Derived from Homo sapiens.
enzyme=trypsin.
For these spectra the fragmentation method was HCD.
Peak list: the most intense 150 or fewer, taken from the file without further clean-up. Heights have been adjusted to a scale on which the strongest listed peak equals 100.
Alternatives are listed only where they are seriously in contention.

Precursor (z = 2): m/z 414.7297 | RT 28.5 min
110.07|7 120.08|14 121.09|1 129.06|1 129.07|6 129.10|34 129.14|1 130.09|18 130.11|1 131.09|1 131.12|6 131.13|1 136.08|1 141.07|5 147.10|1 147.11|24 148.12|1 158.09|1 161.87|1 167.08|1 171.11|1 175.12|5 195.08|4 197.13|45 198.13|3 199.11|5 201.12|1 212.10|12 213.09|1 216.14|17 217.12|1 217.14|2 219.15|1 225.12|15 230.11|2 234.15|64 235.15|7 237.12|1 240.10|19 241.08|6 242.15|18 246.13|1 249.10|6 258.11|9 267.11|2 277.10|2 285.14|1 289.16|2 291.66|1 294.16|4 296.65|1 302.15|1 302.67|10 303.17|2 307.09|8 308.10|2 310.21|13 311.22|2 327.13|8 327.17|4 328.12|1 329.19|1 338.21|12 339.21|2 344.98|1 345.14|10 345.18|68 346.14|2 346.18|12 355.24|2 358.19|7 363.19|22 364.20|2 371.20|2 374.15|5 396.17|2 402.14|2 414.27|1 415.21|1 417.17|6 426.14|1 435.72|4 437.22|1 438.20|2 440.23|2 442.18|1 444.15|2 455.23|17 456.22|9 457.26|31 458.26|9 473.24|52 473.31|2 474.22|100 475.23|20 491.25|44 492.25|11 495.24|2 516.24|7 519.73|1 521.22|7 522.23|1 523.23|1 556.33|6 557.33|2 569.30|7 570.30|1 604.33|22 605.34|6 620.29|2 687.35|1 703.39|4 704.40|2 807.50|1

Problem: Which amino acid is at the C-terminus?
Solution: K (lysine).

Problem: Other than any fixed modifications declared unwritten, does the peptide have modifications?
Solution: Yes. To be listed: cyclisation to pyroglutamate on the N-terminus.

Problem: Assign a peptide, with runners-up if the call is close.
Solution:
1. (pyro)-QLIQESK (almost certain, 99%)

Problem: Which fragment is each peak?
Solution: y1-H2O+ = 129.10 | y1-NH3+ = 130.09 | y1-H2O+ 13C = 130.11 | y1-NH3+ 13C = 131.09 | y1+ = 147.11 | y1+ 13C = 148.12 | a2+ = 197.13 | a2+ 13C = 198.13 | y2-H2O+ = 216.14 | y2-NH3+ = 217.12 | y2-H2O+ 13C = 217.14 | b2+ = 225.12 | internal QE-CO = 230.11 | y2+ = 234.15 | y2+ 13C = 235.15 | y4-H2O++ = 237.12 | internal QE-H2O = 240.10 | internal IQ = 242.15 | y4++ = 246.13 | internal QE = 258.11 | y5-NH3++ = 294.16 | y5++ = 302.67 | y5++ 13C = 303.17 | a3+ = 310.21 | a3+ 13C = 311.22 | internal QES-H2O = 327.13 | b3+ = 338.21 | b3+ 13C = 339.21 | internal QES = 345.14 | y3-H2O+ = 345.18 | internal QES 13C = 346.14 | y3-H2O+ 13C = 346.18 | internal LIQ = 355.24 | y3+ = 363.19 | y3+ 13C = 364.20 | internal IQE = 371.20 | y4-H2O+ = 473.24 | y4-NH3+ = 474.22 | y4-NH3+ 13C = 475.23 | y4+ = 491.25 | y4+ 13C = 492.25 | y5+ = 604.33 | y5+ 13C = 605.34